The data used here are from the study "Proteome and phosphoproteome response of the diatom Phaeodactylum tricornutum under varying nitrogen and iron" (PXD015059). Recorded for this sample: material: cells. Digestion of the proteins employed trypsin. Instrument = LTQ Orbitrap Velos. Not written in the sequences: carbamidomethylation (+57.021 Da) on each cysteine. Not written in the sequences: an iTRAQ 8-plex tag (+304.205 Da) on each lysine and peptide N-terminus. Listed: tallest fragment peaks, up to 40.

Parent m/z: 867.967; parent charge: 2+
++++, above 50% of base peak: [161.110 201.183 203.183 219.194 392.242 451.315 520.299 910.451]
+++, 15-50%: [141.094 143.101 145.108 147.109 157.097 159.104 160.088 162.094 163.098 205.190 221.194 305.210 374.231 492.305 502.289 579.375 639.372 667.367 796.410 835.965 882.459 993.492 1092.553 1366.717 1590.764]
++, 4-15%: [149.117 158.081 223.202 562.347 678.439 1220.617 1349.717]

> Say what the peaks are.
m/z 451.315: y1 +K
m/z 579.375: y2 +Q
m/z 678.439: y3 +V
m/z 392.242: b1 +S
m/z 520.299: b2 +Q
m/z 667.367: b3 +F
m/z 796.410: b4 +E
m/z 910.451: b5 +N
m/z 562.347: y2-NH3
m/z 502.289: b2-H2O
m/z 993.492: b6-CH4SO
m/z 1092.553: b7-CH4SO
m/z 1220.617: b8-CH4SO
m/z 492.305: a2
m/z 639.372: a3
m/z 882.459: a5
m/z 835.965: parent-CH4SO²⁺
m/z 305.210: tag ion

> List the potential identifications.
SQFENM[+15.9949]VQK
Probability correct: 99%

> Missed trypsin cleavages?
None.

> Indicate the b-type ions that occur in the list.
b1, b2, b3, b4 and b5.